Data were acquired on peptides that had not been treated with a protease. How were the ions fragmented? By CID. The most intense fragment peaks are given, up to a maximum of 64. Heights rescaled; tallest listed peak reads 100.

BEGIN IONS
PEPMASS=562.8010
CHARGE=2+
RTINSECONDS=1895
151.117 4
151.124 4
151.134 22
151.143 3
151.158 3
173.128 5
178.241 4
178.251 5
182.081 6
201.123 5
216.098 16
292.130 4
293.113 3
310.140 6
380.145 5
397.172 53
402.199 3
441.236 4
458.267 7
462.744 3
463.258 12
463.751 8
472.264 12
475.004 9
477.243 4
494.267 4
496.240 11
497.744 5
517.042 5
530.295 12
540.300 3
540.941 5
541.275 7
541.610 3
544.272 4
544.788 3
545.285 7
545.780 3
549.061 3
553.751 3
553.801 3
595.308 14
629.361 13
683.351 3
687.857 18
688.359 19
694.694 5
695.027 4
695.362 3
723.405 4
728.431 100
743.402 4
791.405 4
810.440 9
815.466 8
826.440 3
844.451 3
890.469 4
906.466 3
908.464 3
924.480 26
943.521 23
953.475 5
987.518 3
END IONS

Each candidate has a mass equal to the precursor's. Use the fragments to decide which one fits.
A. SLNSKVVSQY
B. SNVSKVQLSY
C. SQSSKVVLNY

Result: A, SLNSKVVSQY.

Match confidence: 99%
Labelled peaks: {"173.128": "a2", "182.081": "y1", "201.123": "b2", "216.098": "int. SQ", "292.130": "y2-H2O", "293.113": "y2-NH3", "310.140": "y2", "380.145": "y3-NH3", "397.172": "y3", "402.199": "b4", "462.744": "y8++", "463.258": "b9-H2O++", "463.751": "b9-NH3++", "472.264": "b9++", "496.240": "y4", "530.295": "b5", "553.801": "parent-H2O++", "595.308": "y5", "629.361": "b6", "723.405": "y6", "728.431": "b7", "810.440": "y7", "815.466": "b8", "906.466": "y8-H2O", "924.480": "y8", "943.521": "b9"}